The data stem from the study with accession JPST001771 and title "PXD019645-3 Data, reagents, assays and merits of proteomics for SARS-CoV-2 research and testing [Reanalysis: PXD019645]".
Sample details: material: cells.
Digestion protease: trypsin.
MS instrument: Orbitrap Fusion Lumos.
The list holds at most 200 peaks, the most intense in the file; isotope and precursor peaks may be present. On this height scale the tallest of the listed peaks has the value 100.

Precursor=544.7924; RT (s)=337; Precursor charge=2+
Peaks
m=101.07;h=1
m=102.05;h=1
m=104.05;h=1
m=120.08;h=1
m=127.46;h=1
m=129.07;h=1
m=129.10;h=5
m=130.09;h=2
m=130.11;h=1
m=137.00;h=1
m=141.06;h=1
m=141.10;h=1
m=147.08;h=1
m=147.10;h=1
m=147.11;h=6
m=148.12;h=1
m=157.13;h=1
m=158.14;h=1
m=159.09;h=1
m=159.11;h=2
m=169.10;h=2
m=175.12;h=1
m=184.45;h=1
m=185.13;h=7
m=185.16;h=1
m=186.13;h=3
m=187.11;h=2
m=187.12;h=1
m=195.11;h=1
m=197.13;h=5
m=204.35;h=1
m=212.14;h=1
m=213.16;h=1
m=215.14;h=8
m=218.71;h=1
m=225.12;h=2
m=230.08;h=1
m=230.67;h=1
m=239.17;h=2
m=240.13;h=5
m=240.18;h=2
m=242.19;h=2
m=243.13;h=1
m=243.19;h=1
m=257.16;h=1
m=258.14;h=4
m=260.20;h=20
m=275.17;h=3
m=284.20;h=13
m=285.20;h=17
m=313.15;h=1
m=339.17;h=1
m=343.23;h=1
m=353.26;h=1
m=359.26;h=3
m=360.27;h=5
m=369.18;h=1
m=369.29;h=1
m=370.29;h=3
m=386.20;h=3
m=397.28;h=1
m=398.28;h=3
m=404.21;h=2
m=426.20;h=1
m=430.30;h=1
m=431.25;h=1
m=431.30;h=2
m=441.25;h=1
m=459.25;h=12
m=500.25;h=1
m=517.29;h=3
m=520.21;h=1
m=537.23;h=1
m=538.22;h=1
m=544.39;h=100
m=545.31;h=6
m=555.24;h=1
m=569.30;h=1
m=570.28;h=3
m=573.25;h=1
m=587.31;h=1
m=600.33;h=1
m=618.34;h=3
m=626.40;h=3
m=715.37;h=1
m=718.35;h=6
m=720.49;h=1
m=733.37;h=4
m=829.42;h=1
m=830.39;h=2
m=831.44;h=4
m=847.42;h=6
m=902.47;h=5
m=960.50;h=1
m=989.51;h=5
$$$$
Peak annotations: 147.11 y1 | 275.17 y2 | 459.25 y4 | 587.31 y5 | 718.35 y6 | 831.44 y7 | 902.47 y8 | 989.51 y9 | 187.11 b2 | 258.14 b3 | 129.10 y1-18 | 130.09 y1-17 | 257.16 y2-18 | 441.25 y4-18 | 569.30 y5-18 | 570.28 y5-17 | 169.10 b2-18 | 240.13 b3-18 | 159.11 a2 | 313.15 int QPS | 101.07 imm. Q | 104.05 imm. M | 130.11 y1-18 M+1 | 148.12 y1 M+1
Assignment: VSALMQPSQK (confidence 0.99)
Modifications: none | Molecular formula: C46H81N13O15S | Observed mass: 1087.570 Da | Residues whose order the peaks leave open: P7-S8
Further peaks fit a co-eluting peptide: ELNDTLEQK/2 at m/z 545.27, with 243.13 b2 | 404.21 y3 | 517.29 y4 | 573.25 b5 | 618.34 y5 | 733.37 y6 | 847.42 y7 | 960.50 y8